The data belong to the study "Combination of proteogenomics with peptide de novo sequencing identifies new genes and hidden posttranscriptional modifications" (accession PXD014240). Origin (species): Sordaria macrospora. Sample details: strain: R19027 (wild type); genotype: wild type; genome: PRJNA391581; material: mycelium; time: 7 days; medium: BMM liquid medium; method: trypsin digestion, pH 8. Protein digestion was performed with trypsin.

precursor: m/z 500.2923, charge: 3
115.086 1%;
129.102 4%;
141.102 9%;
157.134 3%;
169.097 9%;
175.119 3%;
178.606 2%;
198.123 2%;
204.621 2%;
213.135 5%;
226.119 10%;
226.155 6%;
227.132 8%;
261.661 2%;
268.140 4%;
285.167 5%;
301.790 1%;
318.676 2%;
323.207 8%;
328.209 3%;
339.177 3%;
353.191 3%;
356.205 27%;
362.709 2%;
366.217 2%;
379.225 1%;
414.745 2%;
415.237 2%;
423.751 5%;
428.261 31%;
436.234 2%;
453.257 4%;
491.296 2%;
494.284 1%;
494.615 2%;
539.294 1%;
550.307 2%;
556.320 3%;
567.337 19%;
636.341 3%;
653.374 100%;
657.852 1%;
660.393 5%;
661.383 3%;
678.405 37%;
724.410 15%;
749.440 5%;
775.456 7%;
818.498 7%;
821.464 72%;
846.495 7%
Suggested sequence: QRAPPKPAPQPGVR, probability 99%
Molecular formula: C66H111N23O17 | Mass error: +1.5 ppm | Cleavages seen: 10 of 13 | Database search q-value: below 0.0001 | Neutral mass: 1497.855 Da
Fragment ions:
  175.119 y1
  428.261 y4
  556.320 y5
  653.374 y6
  724.410 y7
  362.709 y7++
  821.464 y8
  285.167 b2
  356.205 b3
  178.606 b3++
  453.257 b4
  227.132 b4++
  550.307 b5
  678.405 b6
  775.456 b7
  846.495 b8
  423.751 b8++
  539.294 y5-NH3
  636.341 y6-NH3
  318.676 y6-NH3++
  268.140 b2-NH3
  339.177 b3-NH3
  436.234 b4-NH3
  660.393 b6-H2O
  661.383 b6-NH3
  379.225 b7-H2O++
  414.745 b8-H2O++
  415.237 b8-NH3++
  328.209 a3
  818.498 a8
  494.284 prec-H2O+++
  494.615 prec-NH3+++
  141.102 int(AP-CO)
  169.097 int(AP)
  198.123 int(PQ-CO)
  226.119 int(PQ)
  226.155 int(PK)
  323.207 int(PPK)
  491.296 int(PPKPA)